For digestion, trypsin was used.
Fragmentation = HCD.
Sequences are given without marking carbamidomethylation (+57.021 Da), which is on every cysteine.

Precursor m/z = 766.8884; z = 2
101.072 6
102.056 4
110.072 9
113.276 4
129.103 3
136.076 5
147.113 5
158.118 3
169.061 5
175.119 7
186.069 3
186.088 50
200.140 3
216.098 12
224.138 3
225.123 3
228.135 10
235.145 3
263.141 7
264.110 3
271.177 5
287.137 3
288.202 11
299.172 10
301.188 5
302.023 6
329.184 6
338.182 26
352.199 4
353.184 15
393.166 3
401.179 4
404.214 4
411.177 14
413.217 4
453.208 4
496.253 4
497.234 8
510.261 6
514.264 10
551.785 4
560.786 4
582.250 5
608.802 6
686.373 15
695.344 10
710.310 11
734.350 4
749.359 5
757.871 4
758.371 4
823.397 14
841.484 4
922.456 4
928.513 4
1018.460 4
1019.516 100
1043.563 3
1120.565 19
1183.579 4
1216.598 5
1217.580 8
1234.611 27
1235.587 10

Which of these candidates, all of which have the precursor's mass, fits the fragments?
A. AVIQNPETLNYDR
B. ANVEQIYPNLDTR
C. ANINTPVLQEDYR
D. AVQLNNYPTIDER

It's C: ANINTPVLQEDYR. Matched fragment ions of the b and y series: 2 for A, 2 for B, 16 for C and 3 for D.

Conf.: 99%
Peak annotations: 175.12 -> y1, 338.18 -> y2, 453.21 -> y3, 582.25 -> y4, 710.31 -> y5, 823.40 -> y6, 922.46 -> y7, 1019.52 -> y8, 510.26 -> y8(2+), 1120.57 -> y9, 560.79 -> y9(2+), 1234.61 -> y10, 186.09 -> b2, 299.17 -> b3, 413.22 -> b4, 514.26 -> b5, 551.79 -> y9-18(2+), 1216.60 -> y10-18, 1217.58 -> y10-17, 608.80 -> y10-18(2+), 169.06 -> b2-17, 496.25 -> b5-18, 497.23 -> b5-17, 271.18 -> a3, 758.37 -> precursor-17(2+), 200.14 -> internal NI-28, 216.10 -> internal NT, 228.14 -> internal NI, 329.18 -> internal INT, 101.07 -> imm. Q, 102.06 -> imm. E, 136.08 -> imm. Y